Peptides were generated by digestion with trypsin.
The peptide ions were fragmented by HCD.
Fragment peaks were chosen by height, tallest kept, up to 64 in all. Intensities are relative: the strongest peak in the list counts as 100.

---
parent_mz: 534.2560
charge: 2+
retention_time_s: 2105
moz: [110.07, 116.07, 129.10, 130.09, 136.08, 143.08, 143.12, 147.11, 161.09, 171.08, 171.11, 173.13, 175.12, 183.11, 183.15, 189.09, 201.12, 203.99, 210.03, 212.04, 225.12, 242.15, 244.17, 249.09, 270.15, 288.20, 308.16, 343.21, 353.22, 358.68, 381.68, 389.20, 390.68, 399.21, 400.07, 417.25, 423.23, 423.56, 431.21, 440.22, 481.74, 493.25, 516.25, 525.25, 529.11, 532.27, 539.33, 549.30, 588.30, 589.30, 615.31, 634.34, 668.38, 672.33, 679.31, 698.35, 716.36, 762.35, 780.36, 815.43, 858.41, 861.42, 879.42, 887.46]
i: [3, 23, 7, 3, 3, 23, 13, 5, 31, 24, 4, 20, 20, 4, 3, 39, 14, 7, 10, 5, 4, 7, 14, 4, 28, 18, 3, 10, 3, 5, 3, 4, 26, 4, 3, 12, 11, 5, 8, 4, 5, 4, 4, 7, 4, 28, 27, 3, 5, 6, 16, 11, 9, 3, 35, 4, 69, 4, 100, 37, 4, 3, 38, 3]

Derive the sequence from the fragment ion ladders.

For precursor m/z 534.2560 and charge 2+: neutral mass 1066.497 Da.

From a start of water plus a proton (19.018), the y ions read from the C-terminal end:
y1 175.12: +156.10 = R
y2 288.20: +113.08 = L/I
y3 417.25: +129.05 = E
y4 532.27: +115.02 = D
y5 679.31: +147.04 = M(+15.99)
y6 780.36: +101.05 = T
y7 879.42: +99.06 = V
Spacing between the final y ion and MH+: 188.08 = a gap consistent with S + T

The b ions, taken from the N-terminus, build up from a proton (1.007):
b2 189.09: +188.08 = a gap consistent with S + T
b4 389.20: +200.11 = a gap consistent with L/I + S, or T + V

What the steps support is [188.08]VTM[+15.9949]DELR; they leave the rest open. Mass does not tell L from I, so L stands for either.

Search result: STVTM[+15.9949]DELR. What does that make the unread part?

188.08 = ST (calculated 188.080)
Whole peptide: calculated 1066.496 Da, measured 1066.497.

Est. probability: 99%
Assignments:
175.12 y1 +R
288.20 y2 +L
417.25 y3 +E
532.27 y4 +D
679.31 y5 +M[+15.9949]
780.36 y6 +T
390.68 y6++
879.42 y7 +V
440.22 y7++
189.09 b2 +ST
389.20 b4 +VT
615.31 y5-CH4SO
716.36 y6-CH4SO
762.35 y6-H2O
358.68 y6-CH4SO++
381.68 y6-H2O++
815.43 y7-CH4SO
861.42 y7-H2O
431.21 y7-H2O++
481.74 y8-H2O++
171.08 b2-H2O
270.15 b3-H2O
161.09 a2
525.25 precursor-H2O++
173.13 TV-CO internal
183.11 TV-H2O internal
201.12 TV internal
249.09 TM[+15.9949] internal